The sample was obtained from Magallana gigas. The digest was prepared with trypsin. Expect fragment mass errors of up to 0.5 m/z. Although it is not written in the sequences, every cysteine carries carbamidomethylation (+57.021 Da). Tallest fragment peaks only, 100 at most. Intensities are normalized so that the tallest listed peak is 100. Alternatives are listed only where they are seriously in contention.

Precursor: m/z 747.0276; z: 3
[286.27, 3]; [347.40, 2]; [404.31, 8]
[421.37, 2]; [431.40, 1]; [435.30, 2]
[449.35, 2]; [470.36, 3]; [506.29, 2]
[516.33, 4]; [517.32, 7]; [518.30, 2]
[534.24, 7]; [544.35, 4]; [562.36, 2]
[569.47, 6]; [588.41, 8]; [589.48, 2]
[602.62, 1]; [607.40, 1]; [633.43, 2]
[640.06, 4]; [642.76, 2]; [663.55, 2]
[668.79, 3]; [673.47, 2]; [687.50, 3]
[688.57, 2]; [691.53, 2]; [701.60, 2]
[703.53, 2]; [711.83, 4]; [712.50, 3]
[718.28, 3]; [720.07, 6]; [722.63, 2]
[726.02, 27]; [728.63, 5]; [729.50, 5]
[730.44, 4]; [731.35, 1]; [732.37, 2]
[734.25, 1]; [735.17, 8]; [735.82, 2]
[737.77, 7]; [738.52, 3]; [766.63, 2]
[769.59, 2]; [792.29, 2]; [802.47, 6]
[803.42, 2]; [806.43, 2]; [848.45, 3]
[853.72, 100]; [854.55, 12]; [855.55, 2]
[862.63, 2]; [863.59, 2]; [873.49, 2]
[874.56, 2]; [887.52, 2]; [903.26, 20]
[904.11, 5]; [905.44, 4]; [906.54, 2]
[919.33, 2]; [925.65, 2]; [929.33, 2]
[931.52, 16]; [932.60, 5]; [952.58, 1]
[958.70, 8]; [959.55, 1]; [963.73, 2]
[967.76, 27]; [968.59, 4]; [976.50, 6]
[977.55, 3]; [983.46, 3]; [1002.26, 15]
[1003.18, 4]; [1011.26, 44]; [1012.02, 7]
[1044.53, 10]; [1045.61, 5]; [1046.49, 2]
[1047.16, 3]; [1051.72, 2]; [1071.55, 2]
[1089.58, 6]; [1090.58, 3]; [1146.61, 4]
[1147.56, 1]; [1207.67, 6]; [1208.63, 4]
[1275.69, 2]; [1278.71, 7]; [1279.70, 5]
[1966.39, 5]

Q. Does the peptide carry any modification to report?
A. Yep: oxidation on M1.

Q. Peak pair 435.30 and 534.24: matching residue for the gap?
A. The residue matching the gap of 98.94 is valine (V), residue mass 99.07.

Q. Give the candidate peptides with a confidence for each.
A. M(+15.99)ASEVPADSLGDEWKGYVLR
Probability: 0.99

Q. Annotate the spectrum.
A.
853.72 y15^2
1011.26 y18^2
967.76 y17^2 or b18-18^2
903.26 y16^2
1002.26 y18-18^2
735.17 y6
958.70 y17-18^2
534.24 b5
976.50 b18^2
516.33 b5-18
711.83 y12^2
435.30 b4

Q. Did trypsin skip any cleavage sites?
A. Yes, 1; the enzyme did not cut after K15.

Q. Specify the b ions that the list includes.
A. b4, b5 and b18.